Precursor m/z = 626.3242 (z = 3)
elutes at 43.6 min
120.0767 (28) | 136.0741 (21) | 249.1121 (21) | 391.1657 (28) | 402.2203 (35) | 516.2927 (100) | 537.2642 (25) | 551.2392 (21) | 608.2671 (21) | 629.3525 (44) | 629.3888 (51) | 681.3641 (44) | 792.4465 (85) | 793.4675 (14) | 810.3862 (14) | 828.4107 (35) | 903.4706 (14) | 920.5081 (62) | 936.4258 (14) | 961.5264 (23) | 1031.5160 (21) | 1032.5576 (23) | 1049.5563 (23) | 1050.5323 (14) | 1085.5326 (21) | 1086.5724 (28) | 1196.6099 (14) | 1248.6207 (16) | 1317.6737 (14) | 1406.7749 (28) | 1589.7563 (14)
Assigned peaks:
  136.0741 immonium Y
  516.2927 y4
  551.2392 b5-NH3
  629.3888 y5
  681.3641 b6
  792.4465 y6
  828.4107 b7
  903.4706 y7-NH3
  920.5081 y7
  1031.5160 y8-H2O
  1049.5563 y8
  1085.5326 b9
  1196.6099 y9
  1248.6207 b10
  1406.7749 y11
  1589.7563 b13
Possible identities:
1. QNLDPLFEQYINNLR, 90%
Modified residues: none | Molecular formula: C84H129N23O26 | Calculated monoisotopic mass: 1875.9479 Da | Explained intensity: 62% | Bonds covered: 8 of 14 | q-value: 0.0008 | Protein: Keratin, type II cytoskeletal 5 (Krt5, Q922U2) | Species: Mus musculus | Measured neutral mass: 1875.951 Da

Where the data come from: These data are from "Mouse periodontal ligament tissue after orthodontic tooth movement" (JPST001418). The sample derives from Mus musculus. Experimental condition: strain: C57BL/6J; material: periodontal ligament, mesial side (compression); treatment: none (contralateral control molar); time: 14 days. Protease for the digest: trypsin. These spectra were measured on TripleTOF 5600.